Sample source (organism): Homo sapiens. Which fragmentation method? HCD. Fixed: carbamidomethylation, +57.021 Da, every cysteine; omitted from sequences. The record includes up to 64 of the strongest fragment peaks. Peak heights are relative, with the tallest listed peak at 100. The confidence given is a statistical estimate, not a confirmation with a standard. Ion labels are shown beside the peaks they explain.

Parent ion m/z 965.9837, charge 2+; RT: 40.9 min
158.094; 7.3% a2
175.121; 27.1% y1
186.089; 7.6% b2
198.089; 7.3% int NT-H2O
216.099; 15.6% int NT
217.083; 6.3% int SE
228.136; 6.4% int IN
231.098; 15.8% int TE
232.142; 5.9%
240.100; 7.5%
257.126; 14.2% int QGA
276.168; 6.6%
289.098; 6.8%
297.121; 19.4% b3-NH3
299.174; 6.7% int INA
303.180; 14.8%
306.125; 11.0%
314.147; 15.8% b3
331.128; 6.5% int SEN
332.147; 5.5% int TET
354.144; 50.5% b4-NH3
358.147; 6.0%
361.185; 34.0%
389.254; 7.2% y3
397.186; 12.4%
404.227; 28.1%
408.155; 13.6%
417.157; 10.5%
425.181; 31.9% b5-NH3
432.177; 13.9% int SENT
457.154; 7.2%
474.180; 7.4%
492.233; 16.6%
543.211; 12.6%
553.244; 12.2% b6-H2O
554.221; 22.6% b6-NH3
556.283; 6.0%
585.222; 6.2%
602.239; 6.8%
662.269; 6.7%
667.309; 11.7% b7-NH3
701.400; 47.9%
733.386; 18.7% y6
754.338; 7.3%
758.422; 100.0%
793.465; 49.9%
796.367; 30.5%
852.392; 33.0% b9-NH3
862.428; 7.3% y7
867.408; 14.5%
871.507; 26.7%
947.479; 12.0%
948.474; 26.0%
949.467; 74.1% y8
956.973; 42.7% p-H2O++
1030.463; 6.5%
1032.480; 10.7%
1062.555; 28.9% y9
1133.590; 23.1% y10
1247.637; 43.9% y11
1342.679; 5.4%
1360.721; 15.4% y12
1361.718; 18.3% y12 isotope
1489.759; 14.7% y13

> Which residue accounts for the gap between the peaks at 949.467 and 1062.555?
The residue matching the gap of 113.088 is leucine or isoleucine (L/I), residue mass 113.084.

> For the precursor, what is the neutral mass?
The m/z less the proton mass (1.00728), all multiplied by 2, is 1929.953 Da.

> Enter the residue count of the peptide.
Residue count: 18.

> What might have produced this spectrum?
* QGQGAEINAISENTETLR: near certain, 99%